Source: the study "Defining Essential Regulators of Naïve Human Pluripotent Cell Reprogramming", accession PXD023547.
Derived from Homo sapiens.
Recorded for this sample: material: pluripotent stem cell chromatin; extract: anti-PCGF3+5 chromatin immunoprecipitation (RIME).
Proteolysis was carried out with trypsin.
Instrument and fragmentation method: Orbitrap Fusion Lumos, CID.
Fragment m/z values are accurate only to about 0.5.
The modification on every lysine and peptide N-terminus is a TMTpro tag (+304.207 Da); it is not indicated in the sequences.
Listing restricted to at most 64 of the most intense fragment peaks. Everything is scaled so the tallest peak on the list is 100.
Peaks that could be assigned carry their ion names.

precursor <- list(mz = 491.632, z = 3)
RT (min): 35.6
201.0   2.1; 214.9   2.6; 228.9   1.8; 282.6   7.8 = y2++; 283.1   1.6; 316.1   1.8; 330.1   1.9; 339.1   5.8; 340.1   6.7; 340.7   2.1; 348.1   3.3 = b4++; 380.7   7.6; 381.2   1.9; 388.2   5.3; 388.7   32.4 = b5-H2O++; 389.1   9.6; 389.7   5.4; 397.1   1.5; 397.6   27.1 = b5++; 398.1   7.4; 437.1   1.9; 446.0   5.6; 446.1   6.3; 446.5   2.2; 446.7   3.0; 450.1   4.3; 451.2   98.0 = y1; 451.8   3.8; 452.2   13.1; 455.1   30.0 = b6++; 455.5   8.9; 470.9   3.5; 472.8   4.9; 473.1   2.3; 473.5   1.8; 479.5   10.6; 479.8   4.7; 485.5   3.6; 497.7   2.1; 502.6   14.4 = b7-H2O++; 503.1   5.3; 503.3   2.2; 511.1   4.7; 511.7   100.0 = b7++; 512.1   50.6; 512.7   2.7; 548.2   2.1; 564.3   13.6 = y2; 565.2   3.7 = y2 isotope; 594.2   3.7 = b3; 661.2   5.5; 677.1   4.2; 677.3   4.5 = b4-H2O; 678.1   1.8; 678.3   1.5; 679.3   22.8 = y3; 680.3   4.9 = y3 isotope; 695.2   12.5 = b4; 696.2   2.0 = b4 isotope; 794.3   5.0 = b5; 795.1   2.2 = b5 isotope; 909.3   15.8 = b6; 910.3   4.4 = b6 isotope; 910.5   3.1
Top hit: TSTTVDLK (confident)
Modified residues: only the fixed ones | Bond coverage: 5 of 7 | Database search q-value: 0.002 | Neutral mass: 1471.874 Da | Order not fixed by the main ion series: T1-T3